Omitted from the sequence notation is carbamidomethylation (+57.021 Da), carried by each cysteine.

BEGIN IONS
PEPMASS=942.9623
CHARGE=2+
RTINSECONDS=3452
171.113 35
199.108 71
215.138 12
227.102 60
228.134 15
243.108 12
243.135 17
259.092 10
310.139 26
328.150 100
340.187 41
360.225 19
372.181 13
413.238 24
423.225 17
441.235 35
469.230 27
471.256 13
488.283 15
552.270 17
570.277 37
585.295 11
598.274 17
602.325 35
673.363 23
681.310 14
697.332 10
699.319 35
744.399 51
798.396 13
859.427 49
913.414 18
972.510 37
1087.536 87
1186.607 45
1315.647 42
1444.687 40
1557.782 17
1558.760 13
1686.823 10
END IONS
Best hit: TPELEEVDIDAANQNVK - almost certain, 99%
Modifications: none
Elemental formula: C79H129N21O32
Calculated monoisotopic mass: 1883.9113 Da
Bonds covered: 13 of 16
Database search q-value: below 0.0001
Neutral mass: 1883.910 Da
Interpreted peaks: 171.11 is a2, 199.11 is b2, 215.14 is internal EL-CO, 227.10 is internal PE, 243.11 is internal NQ, 243.14 is internal EL, 259.09 is internal EE, 310.14 is b3-H2O, 328.15 is b3, 340.19 is internal PEL, 360.23 is y3, 413.24 is a4, 423.23 is b4-H2O, 441.24 is b4, 469.23 is internal PELE, 471.26 is y4-NH3, 488.28 is y4, 552.27 is b5-H2O, 570.28 is b5, 585.30 is y5-NH3, 598.27 is internal PELEE, 602.33 is y5, 673.36 is y6, 681.31 is b6-H2O, 699.32 is b6, 744.40 is y7, 859.43 is y8, 913.41 is b8, 972.51 is y9, 1087.54 is y10, 1186.61 is y11, 1315.65 is y12, 1444.69 is y13, 1557.78 is y14, 1686.82 is y15

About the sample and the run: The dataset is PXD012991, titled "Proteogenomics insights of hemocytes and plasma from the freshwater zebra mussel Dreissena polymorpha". Sample from Dreissena polymorpha. The protease used was trypsin. Acquired on Q Exactive.